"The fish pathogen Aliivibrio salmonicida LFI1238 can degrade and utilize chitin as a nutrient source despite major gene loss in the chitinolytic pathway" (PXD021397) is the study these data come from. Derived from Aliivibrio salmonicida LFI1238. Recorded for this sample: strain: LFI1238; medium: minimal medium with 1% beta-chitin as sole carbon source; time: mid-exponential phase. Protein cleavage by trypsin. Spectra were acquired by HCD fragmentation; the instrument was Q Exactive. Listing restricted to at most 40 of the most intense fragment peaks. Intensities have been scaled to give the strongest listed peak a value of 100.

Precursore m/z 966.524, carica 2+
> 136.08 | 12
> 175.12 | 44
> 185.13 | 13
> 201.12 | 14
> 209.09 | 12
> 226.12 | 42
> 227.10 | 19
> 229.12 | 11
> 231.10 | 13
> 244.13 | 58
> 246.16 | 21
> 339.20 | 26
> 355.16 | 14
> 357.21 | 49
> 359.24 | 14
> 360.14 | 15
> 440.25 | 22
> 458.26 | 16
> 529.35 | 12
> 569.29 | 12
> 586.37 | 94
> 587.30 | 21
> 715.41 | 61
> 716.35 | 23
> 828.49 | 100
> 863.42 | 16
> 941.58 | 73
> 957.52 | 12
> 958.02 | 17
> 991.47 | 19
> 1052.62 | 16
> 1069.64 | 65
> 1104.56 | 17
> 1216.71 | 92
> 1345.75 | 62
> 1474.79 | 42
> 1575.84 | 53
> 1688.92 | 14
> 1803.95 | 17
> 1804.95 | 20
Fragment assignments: {"175.12": "y1", "185.13": "int(LA)", "201.12": "int(DI-CO)", "226.12": "b2-H2O", "227.10": "b2-NH3", "229.12": "int(DI)", "231.10": "int(TE)", "244.13": "b2", "246.16": "y2", "339.20": "b3-H2O", "357.21": "b3", "359.24": "y3", "360.14": "int(TEE)", "440.25": "b4-H2O", "458.26": "b4", "529.35": "y5", "569.29": "b5-H2O", "586.37": "y6", "587.30": "b5", "715.41": "y7", "716.35": "b6", "828.49": "y8", "863.42": "b7", "941.58": "y9", "957.52": "precursor-H2O 2+", "958.02": "precursor-NH3 2+", "991.47": "b8", "1052.62": "y10-NH3", "1069.64": "y10", "1104.56": "b9", "1216.71": "y11", "1345.75": "y12", "1474.79": "y13", "1575.84": "y14", "1688.92": "y15", "1803.95": "y16", "1804.95": "y16 M+1"}
Possible sequences:
* KDITEEFQILEGGLLAR (very high)
Modifications: none
Explained intensity: 97%
Cleavages seen: 15 of 16
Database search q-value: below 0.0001
Protein match: DNA-directed RNA polymerase subunit beta (rpoB, B6ENR3)
Species: Aliivibrio salmonicida
Observed mass: 1931.033 Da
Order taken from the database: G13-L14